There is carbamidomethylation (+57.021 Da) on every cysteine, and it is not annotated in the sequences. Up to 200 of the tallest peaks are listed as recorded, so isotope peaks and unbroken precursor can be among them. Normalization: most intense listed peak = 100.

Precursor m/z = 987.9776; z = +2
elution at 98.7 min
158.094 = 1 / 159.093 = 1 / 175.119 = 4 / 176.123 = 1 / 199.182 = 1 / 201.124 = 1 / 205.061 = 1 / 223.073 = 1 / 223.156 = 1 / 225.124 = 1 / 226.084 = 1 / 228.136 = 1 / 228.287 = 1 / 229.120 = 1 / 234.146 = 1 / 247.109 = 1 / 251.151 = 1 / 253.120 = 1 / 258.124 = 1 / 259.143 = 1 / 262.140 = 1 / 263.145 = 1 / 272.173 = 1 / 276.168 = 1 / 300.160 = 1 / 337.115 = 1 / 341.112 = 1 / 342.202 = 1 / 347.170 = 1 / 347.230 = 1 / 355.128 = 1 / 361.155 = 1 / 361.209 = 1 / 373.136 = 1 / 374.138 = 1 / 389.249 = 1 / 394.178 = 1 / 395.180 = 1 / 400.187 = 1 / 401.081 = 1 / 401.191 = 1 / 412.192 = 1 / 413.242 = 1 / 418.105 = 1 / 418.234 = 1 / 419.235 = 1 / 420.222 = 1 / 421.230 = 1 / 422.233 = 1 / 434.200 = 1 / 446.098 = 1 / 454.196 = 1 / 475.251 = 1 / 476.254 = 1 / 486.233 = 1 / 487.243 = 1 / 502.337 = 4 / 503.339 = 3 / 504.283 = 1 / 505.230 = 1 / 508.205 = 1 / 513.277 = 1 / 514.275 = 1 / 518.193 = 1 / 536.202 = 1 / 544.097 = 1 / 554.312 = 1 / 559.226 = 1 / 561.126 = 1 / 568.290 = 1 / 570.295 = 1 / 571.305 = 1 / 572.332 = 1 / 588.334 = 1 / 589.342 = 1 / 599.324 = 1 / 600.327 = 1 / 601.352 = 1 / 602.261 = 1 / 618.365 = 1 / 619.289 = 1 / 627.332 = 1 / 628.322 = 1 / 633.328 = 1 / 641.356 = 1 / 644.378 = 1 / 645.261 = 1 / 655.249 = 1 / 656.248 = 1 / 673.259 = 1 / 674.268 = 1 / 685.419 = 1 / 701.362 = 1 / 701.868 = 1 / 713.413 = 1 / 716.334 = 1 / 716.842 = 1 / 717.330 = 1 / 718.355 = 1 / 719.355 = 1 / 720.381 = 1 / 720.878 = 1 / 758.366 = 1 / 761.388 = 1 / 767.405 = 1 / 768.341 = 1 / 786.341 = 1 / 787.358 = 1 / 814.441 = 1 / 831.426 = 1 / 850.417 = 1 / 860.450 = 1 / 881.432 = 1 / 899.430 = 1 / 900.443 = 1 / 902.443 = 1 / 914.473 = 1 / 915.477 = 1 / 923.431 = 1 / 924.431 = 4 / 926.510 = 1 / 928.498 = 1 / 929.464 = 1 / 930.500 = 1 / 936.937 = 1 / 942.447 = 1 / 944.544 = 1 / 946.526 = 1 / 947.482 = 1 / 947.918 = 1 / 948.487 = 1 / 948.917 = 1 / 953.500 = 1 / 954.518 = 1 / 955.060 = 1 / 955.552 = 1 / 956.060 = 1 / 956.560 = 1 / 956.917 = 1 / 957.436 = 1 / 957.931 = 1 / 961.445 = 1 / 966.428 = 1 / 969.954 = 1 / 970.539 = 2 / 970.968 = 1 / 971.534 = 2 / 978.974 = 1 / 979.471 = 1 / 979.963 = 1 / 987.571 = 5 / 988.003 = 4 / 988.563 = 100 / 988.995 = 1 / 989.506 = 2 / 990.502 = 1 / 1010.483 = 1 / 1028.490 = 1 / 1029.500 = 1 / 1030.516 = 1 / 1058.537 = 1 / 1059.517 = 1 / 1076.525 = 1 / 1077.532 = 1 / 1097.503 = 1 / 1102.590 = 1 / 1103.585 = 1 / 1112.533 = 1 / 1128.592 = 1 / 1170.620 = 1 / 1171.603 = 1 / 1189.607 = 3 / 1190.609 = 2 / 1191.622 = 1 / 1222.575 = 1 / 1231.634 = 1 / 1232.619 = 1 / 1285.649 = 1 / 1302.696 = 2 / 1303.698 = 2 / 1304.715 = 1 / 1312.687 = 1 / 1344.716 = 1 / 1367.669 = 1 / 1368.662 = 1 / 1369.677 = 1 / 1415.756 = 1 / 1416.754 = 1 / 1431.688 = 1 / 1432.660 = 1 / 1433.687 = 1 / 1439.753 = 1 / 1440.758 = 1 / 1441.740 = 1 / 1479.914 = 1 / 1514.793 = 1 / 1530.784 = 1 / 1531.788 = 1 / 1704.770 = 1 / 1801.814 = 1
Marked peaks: y1 at 175.119 | y4 at 504.283 | y5 at 633.328 | y6 at 761.388 | y7 at 860.450 | y8 at 947.482 | y9 at 1076.525 | y10 at 1189.607 | y11 at 1302.696 | y12 at 1439.753 | y12²⁺ at 720.381 | y15²⁺ at 902.443 | b3 at 373.136 | b4 at 536.202 | b5 at 673.259 | b6 at 786.341 | b7 at 899.430 | y1-NH3 at 158.094 | y8-H2O at 929.464 | y10-H2O at 1171.603 | y14-NH3²⁺ at 850.417 | b3-H2O at 355.128 | b4-H2O at 518.193 | b5-H2O at 655.249 | b9-H2O at 1097.503 | a4 at 508.205 | a5 at 645.261 | p-H2O²⁺ at 978.974 | y1+i at 176.123 | b3+i at 374.138 | b5-H2O+i at 656.248 | b5+i at 674.268 | y12²⁺+i at 720.878 | y8+i at 948.487 | p-H2O²⁺+i at 979.471 | y9+i at 1077.532 | y10+i at 1190.609 | y10+2i at 1191.622 | y11+i at 1303.698 | y12+i at 1440.758
Putative IDs:
1. [Acetyl]-ESNYHLLESVQESLER - likely, 80%

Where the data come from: Species: Bombyx mori. The sample: material: whole animal; time: pupa, day 3 post-pupation; stage: pupa. Cleavage enzyme: trypsin. Setup: Orbitrap Exploris 480, HCD.